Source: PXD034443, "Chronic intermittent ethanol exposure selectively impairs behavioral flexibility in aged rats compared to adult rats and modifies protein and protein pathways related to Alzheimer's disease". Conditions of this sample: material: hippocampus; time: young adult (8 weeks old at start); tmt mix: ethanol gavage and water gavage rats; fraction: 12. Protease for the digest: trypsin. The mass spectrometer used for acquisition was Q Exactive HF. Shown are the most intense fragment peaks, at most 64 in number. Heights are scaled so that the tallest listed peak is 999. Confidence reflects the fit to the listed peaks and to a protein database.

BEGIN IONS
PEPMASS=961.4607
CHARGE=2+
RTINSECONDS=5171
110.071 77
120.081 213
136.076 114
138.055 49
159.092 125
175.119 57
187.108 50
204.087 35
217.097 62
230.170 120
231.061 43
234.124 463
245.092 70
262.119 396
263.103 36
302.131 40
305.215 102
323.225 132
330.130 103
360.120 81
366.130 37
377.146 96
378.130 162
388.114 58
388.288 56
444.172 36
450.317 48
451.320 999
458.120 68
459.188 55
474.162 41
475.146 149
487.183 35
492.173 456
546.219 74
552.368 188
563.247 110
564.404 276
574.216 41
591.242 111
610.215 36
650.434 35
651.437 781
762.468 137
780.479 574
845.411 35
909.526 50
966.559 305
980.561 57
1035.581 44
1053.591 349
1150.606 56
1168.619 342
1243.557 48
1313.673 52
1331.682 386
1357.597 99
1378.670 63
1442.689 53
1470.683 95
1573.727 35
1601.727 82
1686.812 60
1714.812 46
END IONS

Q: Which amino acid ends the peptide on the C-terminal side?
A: That is lysine (K).

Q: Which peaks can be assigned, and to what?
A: F immonium 120.08, Y immonium 136.08, W immonium 159.09, int DD 231.06, a2 234.12, b2-NH3 245.09, b2 262.12, int FD 263.10, cleaved tag 305.22, int DDV 330.13, b3-NH3 360.12, int YDS 366.13, b3 377.15, int FDD 378.13, y1 451.32, b4-H2O 474.16, b4-NH3 475.15, b4 492.17, a5 563.25, y2 564.40, b5-NH3 574.22, b5 591.24, y3 651.44, y4-H2O 762.47, y4 780.48, y5 966.56, y6-H2O 1035.58, y6 1053.59, y7-H2O 1150.61, y7 1168.62, y8-H2O 1313.67, y8 1331.68

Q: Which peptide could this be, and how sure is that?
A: NFDDVYDSWESIK[TMTpro]
Confidence: confident, 99%

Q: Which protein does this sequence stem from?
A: Alpha-galactosidase (Gla, A0ABK0LNX9), residues 230 to 242.

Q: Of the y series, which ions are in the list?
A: y1, y2, y3, y4, y5, y6, y7 and y8.

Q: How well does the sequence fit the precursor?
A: The calculated m/z comes out at 961.4606, for an error of +0.1 ppm.